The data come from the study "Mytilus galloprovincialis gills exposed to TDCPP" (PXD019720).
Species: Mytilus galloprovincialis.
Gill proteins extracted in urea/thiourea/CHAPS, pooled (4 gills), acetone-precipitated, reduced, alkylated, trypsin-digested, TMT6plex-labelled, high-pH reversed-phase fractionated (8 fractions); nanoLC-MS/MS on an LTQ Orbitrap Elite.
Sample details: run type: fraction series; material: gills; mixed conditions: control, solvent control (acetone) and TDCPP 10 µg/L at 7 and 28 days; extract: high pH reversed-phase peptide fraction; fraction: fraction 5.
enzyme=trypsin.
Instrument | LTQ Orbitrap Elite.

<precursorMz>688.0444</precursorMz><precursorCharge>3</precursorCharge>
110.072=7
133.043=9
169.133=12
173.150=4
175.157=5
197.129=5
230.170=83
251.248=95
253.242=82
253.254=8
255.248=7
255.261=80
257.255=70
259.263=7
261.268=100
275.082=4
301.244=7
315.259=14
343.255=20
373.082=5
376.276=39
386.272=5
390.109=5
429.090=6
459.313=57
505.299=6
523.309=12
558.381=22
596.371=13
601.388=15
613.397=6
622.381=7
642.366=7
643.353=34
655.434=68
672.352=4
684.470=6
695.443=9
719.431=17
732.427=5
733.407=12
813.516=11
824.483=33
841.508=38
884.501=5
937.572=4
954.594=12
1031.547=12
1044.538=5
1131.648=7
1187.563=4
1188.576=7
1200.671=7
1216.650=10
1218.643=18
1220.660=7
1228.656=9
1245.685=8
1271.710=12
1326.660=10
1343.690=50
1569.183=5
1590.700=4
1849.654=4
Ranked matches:
#1 [TMT6plex]-RINVELC[Carbamidomethyl]NDPVM[Oxidation]K[TMT6plex]	0.99
Chemical formula: C82[13C]8H154N22[15N]2O26S2
Calculated mass: 2061.1117 Da
Explained intensity: 43%
Bond coverage: 9 of 12
Organism: Mytilus galloprovincialis
Stretches of unproven order: I2-N3, V4-E5, C7-N8
Peak identities:
110.072=7 <unknown>
133.043=9 <imm(C(cam))>
169.133=12 <unknown>
173.150=4 <unknown>
175.157=5 <unknown>
197.129=5 <unknown>
230.170=83 <intact tag>
251.248=95 <unknown>
253.242=82 <unknown>
253.254=8 <unknown>
255.248=7 <unknown>
255.261=80 <unknown>
257.255=70 <unknown>
259.263=7 <unknown>
261.268=100 <unknown>
275.082=4 <unknown>
301.244=7 <unknown>
315.259=14 <unknown>
343.255=20 <unknown>
373.082=5 <unknown>
376.276=39 <y1>
386.272=5 <b1>
390.109=5 <internal C[Carbamidomethyl]ND>
429.090=6 <unknown>
459.313=57 <y2-CH4SO>
505.299=6 <y2-H2O>
523.309=12 <y2>
558.381=22 <y3-CH4SO>
596.371=13 <b3-NH3>
601.388=15 <unknown>
613.397=6 <b3>
622.381=7 <y3>
642.366=7 <unknown>
643.353=34 <unknown>
655.434=68 <y4-CH4SO>
672.352=4 <b9^2>
684.470=6 <unknown>
695.443=9 <b4-NH3>
719.431=17 <y4>
732.427=5 <unknown>
733.407=12 <unknown>
813.516=11 <a5>
824.483=33 <b5-NH3>
841.508=38 <b5>
884.501=5 <y6-CH4SO>
937.572=4 <b6-NH3>
954.594=12 <b6>
1031.547=12 <unknown>
1044.538=5 <y7-CH4SO>
1131.648=7 <unknown>
1187.563=4 <unknown>
1188.576=7 <unknown>
1200.671=7 <a8>
1216.650=10 <unknown>
1218.643=18 <unknown>
1220.660=7 <unknown>
1228.656=9 <b8>
1245.685=8 <unknown>
1271.710=12 <unknown>
1326.660=10 <b9-NH3>
1343.690=50 <b9>
1569.183=5 <unknown>
1590.700=4 <unknown>
1849.654=4 <unknown>